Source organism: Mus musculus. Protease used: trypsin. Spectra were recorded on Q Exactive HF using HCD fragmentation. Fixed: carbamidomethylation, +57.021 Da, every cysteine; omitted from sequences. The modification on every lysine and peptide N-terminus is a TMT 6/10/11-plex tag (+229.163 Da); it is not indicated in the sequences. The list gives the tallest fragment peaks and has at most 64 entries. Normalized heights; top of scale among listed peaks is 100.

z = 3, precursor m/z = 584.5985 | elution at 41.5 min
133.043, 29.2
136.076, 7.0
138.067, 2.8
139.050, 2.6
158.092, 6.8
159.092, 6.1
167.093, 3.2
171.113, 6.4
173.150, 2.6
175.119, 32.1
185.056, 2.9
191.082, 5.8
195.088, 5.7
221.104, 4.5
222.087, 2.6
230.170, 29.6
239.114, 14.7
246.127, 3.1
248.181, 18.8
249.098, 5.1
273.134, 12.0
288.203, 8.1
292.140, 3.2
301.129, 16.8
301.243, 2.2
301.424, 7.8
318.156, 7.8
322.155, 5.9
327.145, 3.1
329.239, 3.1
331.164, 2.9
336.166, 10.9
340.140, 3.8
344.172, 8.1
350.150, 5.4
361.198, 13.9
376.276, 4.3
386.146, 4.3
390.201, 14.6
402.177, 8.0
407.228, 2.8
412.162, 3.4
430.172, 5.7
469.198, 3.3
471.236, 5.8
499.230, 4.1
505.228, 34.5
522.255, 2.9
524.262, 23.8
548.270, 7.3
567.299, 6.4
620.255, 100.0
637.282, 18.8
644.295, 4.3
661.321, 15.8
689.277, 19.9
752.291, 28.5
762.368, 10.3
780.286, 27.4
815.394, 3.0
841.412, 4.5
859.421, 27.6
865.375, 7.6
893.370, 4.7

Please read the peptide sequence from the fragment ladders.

A neutral mass of 1750.774 Da follows from the precursor at m/z 584.5985 with charge 3+.

From a start of water plus a proton (19.018), the y ions read from the C-terminal end:
y1 175.119: +156.101 = R
y2 361.198: +186.079 = W
y3 524.262: +163.064 = Y
y4 661.321: +137.059 = H
y5 762.368: +101.047 = T
y6 859.421: +97.053 = P
From the last y ion to the intact peptide (MH+): 892.36 = a stretch of undetermined residues

The b series is read from the N-terminus and starts from a proton (1.007):
b1 390.201: +389.194 = C(+57.02) with the terminal +229.16
b2 505.228: +115.027 = D
b3 620.255: +115.027 = D
b4 780.286: +160.031 = C(+57.02)
b5 893.370: +113.084 = L/I

Matched peptide: CDDCLPTHYWR. Calculated mass: 1750.776 Da. Telling L from I takes more than these masses.

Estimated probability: 99%
Assigned peaks:
- C(cam) immonium, 133.043
- Y immonium, 136.076
- y1-NH3, 158.092
- W immonium, 159.092
- y1, 175.119
- int. TH-H2O, 221.104
- tag ion, 230.170
- int. TH, 239.114
- int. HY-CO, 273.134
- int. HY, 301.129
- int. PTH-H2O, 318.156
- int. YW-CO, 322.155
- y4++, 331.164
- int. PTH, 336.166
- y2-NH3, 344.172
- int. YW, 350.150
- y2, 361.198
- b1, 390.201
- int. THY, 402.177
- int. PTHY, 499.230
- b2, 505.228
- y3, 524.262
- b3, 620.255
- y4-NH3, 644.295
- y4, 661.321
- a4, 752.291
- y5, 762.368
- b4, 780.286
- y6-H2O, 841.412
- y6, 859.421
- a5, 865.375
- b5, 893.370